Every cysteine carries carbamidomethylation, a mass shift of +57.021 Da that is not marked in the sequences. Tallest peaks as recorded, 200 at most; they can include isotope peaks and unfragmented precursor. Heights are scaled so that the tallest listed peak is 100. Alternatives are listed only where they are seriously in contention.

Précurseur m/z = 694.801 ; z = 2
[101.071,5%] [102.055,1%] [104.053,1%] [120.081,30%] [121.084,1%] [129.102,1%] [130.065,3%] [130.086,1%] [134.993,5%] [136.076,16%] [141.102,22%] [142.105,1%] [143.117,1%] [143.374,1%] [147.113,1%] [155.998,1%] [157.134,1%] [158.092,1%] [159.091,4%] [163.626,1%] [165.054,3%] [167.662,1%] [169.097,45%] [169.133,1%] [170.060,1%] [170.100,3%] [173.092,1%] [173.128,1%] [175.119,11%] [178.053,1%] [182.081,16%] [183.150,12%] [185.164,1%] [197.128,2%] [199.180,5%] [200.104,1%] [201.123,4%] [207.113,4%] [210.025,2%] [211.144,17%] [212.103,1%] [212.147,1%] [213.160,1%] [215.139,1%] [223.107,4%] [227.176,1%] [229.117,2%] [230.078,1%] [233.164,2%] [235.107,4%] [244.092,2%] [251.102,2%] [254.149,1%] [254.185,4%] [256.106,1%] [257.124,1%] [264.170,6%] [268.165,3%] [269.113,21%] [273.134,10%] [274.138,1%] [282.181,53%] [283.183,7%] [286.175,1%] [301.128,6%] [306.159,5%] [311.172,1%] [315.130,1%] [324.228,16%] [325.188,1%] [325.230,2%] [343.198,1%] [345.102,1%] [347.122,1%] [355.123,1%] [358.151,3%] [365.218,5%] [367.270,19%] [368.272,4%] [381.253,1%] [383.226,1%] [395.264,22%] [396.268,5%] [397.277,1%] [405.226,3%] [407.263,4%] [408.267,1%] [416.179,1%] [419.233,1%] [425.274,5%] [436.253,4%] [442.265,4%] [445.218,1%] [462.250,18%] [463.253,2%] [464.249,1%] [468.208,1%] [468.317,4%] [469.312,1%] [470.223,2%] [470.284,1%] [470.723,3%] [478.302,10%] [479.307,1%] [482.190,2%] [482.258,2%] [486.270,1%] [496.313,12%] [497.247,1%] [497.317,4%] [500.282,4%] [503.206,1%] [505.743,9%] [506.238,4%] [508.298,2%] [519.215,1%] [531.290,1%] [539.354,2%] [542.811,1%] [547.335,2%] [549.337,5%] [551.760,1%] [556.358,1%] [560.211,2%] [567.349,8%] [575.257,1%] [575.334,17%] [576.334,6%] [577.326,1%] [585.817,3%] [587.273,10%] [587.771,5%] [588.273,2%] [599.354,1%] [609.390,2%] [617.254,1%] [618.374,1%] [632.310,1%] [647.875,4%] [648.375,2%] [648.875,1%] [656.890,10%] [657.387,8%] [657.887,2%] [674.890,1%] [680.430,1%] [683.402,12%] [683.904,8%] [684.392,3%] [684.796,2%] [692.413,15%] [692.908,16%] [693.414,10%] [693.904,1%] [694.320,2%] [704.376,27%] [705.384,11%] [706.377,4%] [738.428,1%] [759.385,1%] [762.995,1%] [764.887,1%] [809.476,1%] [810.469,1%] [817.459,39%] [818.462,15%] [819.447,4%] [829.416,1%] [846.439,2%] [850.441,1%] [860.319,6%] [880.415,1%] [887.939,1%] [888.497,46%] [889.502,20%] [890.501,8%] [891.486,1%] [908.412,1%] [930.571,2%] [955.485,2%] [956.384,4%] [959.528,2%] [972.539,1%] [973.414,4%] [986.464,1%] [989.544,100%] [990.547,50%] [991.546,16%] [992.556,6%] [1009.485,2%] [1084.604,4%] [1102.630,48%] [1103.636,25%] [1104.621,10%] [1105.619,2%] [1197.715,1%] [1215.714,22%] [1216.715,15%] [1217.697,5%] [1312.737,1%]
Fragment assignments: 182.08 [y1] | 269.11 [y2] | 416.18 [y3] | 301.13 [b2] | 358.15 [b3] | 617.25 [b5] | 860.32 [b7] | 973.41 [b8] | 251.10 [y2-18] | 956.38 [b8-17] | 273.13 [a2] | 101.07 [Q immonium] | 104.05 [M immonium] | 120.08 [F immonium] | 136.08 [Y immonium] | 159.09 [W immonium] | 121.08 [F immonium isotope] | 274.14 [a2 isotope]
Interpretation: NWGMQQDLFSY (good, 85%)
Mods: none; Molecular formula: C63H85N15O19S; Calculated monoisotopic mass: 1387.5867 Da; Protein match: Phycobiliprotein ApcE (apcE, Q55544); Residues: 410-420; Organism: Synechocystis sp.; Order not shown by the fragments: N1-W2, M4-Q5, Q6-D7

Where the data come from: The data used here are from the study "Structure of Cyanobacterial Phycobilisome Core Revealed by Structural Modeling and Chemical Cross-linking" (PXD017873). Taxonomy: Synechocystis sp. PCC 6803 substr. GT-S. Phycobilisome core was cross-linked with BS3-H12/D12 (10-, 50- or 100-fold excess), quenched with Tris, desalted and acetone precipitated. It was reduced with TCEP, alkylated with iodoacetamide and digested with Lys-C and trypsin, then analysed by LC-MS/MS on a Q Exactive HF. Digestion enzyme: trypsin. The experiment used Q Exactive HF as its mass spectrometer.